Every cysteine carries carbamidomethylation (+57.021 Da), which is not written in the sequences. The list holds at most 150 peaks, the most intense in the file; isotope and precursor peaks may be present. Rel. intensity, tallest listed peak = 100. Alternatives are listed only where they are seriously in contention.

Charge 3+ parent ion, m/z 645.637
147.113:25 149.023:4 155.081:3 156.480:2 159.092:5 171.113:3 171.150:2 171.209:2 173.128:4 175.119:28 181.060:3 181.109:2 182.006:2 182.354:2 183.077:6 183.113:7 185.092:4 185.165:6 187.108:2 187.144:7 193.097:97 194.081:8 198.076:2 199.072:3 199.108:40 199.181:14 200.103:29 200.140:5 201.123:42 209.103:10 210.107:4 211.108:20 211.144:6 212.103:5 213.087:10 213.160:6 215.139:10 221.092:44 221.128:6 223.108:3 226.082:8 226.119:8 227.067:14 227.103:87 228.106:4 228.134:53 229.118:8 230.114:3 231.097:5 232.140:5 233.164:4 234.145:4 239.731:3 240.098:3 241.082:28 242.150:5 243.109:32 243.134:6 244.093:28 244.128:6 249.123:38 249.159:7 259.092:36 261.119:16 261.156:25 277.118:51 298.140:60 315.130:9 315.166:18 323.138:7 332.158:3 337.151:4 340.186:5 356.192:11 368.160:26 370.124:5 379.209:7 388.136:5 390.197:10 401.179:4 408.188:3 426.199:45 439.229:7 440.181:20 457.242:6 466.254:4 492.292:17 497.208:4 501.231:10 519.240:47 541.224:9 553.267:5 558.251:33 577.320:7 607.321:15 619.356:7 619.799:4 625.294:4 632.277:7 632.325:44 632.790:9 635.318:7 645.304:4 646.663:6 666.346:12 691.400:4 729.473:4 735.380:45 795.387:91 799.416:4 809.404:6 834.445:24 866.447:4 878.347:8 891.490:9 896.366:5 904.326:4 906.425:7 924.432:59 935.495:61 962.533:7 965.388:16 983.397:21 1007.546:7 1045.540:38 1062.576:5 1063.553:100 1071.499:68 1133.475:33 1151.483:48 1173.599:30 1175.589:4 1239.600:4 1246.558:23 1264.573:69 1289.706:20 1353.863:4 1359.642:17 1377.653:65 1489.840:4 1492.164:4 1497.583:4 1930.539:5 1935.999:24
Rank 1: EEEEEIHSPALLPEAQN - confident
Intensity explained: 26%
Ions assigned:
mz,ion
231.097,a2
241.082,b2-H2O
243.109,y2-H2O
244.093,y2-NH3
259.092,b2
261.119,y2
298.140,int. PEA
315.130,y3-NH3
332.158,y3
340.186,int. LPE
370.124,b3-H2O
388.136,b3
426.199,int. PEAQ
541.224,y5-NH3
558.251,y5
632.790,b11++
878.347,b7-H2O
896.366,b7
965.388,b8-H2O
983.397,b8
1133.475,b10-H2O
1151.483,b10
1246.558,b11-H2O
1264.573,b11
1359.642,b12-H2O
1377.653,b12

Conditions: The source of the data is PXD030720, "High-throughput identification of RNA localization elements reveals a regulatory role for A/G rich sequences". Sampled organism(s): Mus musculus. Sample conditions: material: RNA pull-down eluate from differentiated neuronal cell lysate; extract: desthiobiotinylated RNA affinity purification. The protein sample was treated with trypsin for digestion. Analysis was carried out on Q Exactive HF. Multiply charged fragments may be listed at their singly charged m/z, since the data were charge-deconvoluted.